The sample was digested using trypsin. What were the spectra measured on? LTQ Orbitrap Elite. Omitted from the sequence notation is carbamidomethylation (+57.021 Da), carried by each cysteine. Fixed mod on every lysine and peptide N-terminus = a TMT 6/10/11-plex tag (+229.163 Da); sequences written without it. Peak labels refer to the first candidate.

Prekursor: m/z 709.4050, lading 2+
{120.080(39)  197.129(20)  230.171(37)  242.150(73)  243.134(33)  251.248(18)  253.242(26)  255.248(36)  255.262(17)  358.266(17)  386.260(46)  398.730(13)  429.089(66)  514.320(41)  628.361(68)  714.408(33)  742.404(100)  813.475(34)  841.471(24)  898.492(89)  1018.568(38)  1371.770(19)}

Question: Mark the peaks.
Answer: 386.260 -> b2 +GV; 514.320 -> b3 +Q; 628.361 -> b4 +N; 742.404 -> b5 +N; 841.471 -> b6 +V; 898.492 -> b7 +G; 242.150 -> y2-H2O; 243.134 -> y2-NH3; 358.266 -> a2; 714.408 -> a5; 813.475 -> a6; 120.080 -> imm(F); 230.171 -> cleaved tag

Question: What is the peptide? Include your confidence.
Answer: GVQNNVGFIQL
Confidence in the match: secure

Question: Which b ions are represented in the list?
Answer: b2, b3, b4, b5, b6 and b7.

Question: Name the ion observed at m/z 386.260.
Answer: For m/z 386.260, the assignment is b2: the first 2 residues (GV), charge 1+.

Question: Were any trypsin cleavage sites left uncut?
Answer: None were missed.